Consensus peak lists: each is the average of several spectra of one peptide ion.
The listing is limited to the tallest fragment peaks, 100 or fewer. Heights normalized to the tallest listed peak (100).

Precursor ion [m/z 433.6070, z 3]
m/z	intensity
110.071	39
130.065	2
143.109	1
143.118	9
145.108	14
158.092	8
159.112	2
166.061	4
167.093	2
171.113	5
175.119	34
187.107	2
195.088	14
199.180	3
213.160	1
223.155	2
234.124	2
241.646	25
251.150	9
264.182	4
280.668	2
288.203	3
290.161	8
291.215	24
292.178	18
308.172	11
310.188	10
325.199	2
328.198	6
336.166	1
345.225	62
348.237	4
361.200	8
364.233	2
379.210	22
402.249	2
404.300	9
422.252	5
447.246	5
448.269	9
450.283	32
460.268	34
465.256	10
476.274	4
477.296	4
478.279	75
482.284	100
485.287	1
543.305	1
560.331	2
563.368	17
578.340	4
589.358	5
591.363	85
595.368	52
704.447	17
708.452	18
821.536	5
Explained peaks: imm H = 110.071, internal-GI-CO = 143.118, intact tag = 145.108, y1-NH3 = 158.092, internal-SV-CO = 159.112, internal-HG-CO = 167.093, internal-GI = 171.113, y1 = 175.119, internal-SV = 187.107, internal-HG = 195.088, internal-VL = 213.160, internal-LH-CO = 223.155, y4++ = 241.646, internal-LH = 251.150, a1 = 264.182, y2 = 288.203, b1 = 292.178, internal-LHG = 308.172, y3-NH3 = 328.198, y3 = 345.225, b2-H2O = 361.200, internal-LLH = 364.233, b2 = 379.210, a3 = 450.283, b3-H2O = 460.268, y4-NH3 = 465.256, b3 = 478.279, y4 = 482.284, a4 = 563.368, y5-NH3 = 578.340, b4 = 591.363, y5 = 595.368, b5 = 704.447, y6 = 708.452, y7 = 821.536
Proposed peptides:
1) (+144.10)-FSVLLLHGIR (0.99)
Molecular formula: C59[13C]3H103N16[15N]O13
Monoisotopic mass: 1297.7992 Da
Bonds covered: 9 of 9
Residues whose order the peaks leave open: none

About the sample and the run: Sample origin: Plasmodium falciparum. Fragmentation = HCD.